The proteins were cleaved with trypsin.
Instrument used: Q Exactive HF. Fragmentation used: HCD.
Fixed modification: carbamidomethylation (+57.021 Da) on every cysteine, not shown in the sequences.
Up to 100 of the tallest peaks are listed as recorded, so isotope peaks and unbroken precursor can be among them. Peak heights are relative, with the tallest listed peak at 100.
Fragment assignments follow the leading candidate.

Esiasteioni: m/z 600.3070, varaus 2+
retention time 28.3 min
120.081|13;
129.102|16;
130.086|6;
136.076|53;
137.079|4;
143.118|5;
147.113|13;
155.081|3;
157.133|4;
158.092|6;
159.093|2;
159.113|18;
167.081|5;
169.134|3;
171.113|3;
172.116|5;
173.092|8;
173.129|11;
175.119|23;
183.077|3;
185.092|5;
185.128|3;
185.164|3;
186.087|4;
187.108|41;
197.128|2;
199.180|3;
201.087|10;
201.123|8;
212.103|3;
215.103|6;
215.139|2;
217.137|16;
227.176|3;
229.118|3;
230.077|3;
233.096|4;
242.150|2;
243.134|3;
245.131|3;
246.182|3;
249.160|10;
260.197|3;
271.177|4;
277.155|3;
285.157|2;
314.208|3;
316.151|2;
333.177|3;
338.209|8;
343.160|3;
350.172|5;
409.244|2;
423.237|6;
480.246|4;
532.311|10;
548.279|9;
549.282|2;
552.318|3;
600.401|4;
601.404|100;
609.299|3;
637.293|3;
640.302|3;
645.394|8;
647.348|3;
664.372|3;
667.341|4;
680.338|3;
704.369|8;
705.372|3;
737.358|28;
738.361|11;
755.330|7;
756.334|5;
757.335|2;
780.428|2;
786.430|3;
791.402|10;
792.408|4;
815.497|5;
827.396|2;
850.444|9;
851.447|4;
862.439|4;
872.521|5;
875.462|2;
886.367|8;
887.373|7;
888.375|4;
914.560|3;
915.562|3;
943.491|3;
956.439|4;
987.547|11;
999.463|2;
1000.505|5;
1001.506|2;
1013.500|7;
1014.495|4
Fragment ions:
m/z 175.119: y1 +R
m/z 423.237: y3 +TF
m/z 609.299: y5 +AD
m/z 680.338: y6 +A
m/z 737.358: y7 +G
m/z 850.444: y8 +L
m/z 1013.500: y9 +Y
m/z 187.108: b2 +SV
m/z 350.172: b3 +Y
m/z 158.092: y1-17
m/z 548.279: y10-17^2+
m/z 159.113: a2
m/z 242.150: int LGA
m/z 120.081: imm(F)
m/z 136.076: imm(Y)
m/z 137.079: imm(Y) 13C
m/z 738.361: y7 13C
m/z 851.447: y8 13C
m/z 1014.495: y9 13C
Proposed sequence: SVYLGAADTFR, 99%
Modifications: none | Formula: C54H82N14O17 | Error: +1.0 ppm | Share of listed intensity explained: 34% | Backbone bonds with an ion: 7 of 10 | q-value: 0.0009 | Measured neutral mass: 1198.599 Da